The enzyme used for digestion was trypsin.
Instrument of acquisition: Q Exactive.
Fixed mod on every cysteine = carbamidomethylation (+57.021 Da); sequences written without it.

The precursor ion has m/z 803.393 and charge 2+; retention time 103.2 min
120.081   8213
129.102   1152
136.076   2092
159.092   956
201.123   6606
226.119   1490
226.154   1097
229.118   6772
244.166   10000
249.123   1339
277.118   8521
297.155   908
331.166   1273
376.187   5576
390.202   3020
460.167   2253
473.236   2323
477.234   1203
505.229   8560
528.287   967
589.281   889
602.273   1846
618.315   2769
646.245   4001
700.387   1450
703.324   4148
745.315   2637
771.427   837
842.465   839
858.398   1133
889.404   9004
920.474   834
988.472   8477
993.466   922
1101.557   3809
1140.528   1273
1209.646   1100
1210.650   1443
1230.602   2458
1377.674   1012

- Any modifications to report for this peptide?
  No, none to report.

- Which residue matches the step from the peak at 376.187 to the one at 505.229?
  The step is 129.042; glutamate (E) has residue mass 129.043 and matches it.

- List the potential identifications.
  DLFEIVWTEGGDPK
Certainty: 99%

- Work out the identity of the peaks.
  imm F	120.081
y1-H2O	129.102
imm W	159.092
a2	201.123
y2-H2O	226.154
b2	229.118
y2	244.166
int FE-CO	249.123
int FE	277.118
b3	376.187
int LFE	390.202
y5	473.236
a4	477.234
b4	505.229
y6	602.273
b5	618.315
y7	703.324
y8	889.404
y9	988.472
y10	1101.557
y11	1230.602
y12	1377.674

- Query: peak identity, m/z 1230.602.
  m/z 1230.602: y11, the last 11 residues (EIVWTEGGDPK), charge 1+.

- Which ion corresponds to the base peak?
  Ion y2 is the peak at m/z 244.166: the last 2 residues (PK), charge 1+.

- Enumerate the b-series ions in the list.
  b2, b3, b4 and b5.